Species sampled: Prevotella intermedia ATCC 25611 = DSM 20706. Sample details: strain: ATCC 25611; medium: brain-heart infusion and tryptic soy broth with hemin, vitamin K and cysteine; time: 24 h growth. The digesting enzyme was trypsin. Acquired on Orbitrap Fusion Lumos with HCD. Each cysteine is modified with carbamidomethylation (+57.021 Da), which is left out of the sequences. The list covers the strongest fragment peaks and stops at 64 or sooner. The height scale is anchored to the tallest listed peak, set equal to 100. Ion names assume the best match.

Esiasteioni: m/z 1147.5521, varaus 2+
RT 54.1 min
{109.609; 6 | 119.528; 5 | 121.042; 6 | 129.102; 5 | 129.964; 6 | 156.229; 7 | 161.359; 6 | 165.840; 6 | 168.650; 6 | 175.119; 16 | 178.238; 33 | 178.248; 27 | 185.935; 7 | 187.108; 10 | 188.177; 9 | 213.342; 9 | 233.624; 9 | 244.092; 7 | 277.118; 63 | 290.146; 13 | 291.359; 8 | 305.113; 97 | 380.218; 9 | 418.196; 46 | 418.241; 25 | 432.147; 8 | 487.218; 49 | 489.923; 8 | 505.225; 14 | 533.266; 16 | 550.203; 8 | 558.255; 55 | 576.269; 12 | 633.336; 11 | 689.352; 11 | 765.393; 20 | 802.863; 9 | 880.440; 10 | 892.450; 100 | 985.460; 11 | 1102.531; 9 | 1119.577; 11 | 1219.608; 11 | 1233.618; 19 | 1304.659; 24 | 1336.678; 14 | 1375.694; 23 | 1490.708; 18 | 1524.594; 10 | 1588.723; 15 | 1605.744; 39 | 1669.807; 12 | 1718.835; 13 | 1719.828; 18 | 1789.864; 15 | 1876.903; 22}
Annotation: 175.119 is y(1)+ +R | 290.146 is y(2)+ +D | 418.241 is y(3)+ +K | 533.266 is y(4)+ +D | 892.450 is y(7)+ +PYV | 1119.577 is y(9)+ +NL | 1233.618 is y(10)+ +N | 1304.659 is y(11)+ +A | 1375.694 is y(12)+ +A | 1490.708 is y(13)+ +D | 1605.744 is y(14)+ +D | 1718.835 is y(15)+ +I | 1789.864 is y(16)+ +A | 1876.903 is y(17)+ +S | 305.113 is b(2)+ +[+26.0157]-DY | 418.196 is b(3)+ +L | 505.225 is b(4)+ +S | 576.269 is b(5)+ +A | 689.352 is b(6)+ +I | 1588.723 is y(14)-NH3+ | 487.218 is b(4)-H2O+ | 558.255 is b(5)-H2O+ | 277.118 is a(2)+ | 1719.828 is y(15)+ M+1
Sequence: [+26.0157]-DYLSAIDDAANNLPYVDKDR
Estimated probability: 0.90
Close rivals: none
Mods: an acetaldehyde adduct on the N-terminus | Calculated monoisotopic mass: 2293.0863 Da | Precursor error: +1.5 ppm | Share of listed intensity explained: 70% | Bonds covered: 15 of 19 | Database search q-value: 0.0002 | Neutral mass: 2293.090 Da